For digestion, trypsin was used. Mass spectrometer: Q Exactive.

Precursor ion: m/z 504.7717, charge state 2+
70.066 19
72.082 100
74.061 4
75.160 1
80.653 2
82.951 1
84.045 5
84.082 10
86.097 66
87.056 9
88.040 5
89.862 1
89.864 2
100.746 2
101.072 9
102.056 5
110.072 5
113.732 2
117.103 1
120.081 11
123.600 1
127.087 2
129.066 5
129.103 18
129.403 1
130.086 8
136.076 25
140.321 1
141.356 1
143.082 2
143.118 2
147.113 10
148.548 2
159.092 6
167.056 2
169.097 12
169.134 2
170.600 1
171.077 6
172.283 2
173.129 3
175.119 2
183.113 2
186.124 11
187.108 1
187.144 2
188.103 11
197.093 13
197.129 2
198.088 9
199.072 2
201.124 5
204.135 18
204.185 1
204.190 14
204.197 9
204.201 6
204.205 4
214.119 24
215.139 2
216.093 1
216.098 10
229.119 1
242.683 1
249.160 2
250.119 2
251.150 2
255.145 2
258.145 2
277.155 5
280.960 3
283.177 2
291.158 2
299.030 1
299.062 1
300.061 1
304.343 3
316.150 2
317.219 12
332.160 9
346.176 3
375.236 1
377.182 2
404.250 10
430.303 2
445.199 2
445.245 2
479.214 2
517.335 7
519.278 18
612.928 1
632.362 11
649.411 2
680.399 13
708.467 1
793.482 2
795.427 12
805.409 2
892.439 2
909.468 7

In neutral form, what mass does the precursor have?
Neutral mass: 1007.529 Da; formula: (m/z − 1.00728) × 2.

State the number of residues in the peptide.
9 residues in total.

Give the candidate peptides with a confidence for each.
VNYLDSLGK
Confidence in the match: almost certain, 99%

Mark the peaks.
{"Imm-V": 72.082, "Imm-K-NH3": 84.082, "Imm-L/I": 86.097, "Imm-N": 87.056, "Imm-D": 88.040, "y_1-H2O": 129.103, "y_1-NH3": 130.086, "Imm-Y": 136.076, "y_1": 147.113, "int. SL-CO": 173.129, "int. SL-H2O": 183.113, "a_2": 186.124, "y_2-NH3": 187.108, "b_2-NH3": 197.093, "int. SL": 201.124, "y_2": 204.135, "b_2": 214.119, "int. LD": 229.119, "int. YL-CO": 249.160, "int. SLG": 258.145, "int. YL": 277.155, "int. LDS": 316.150, "y_3": 317.219, "b_3": 377.182, "y_4": 404.250, "int. YLDS": 479.214, "y_5": 519.278, "y_6": 632.362, "y_7": 795.427, "b_7": 805.409, "y_8-NH3": 892.439, "y_8": 909.468}
Probably mixed in: NTIYSIGLK (2+, m/z 504.79): b_2 216.098, y_4 430.303, y_5 517.335, y_6 680.399, y_7 793.482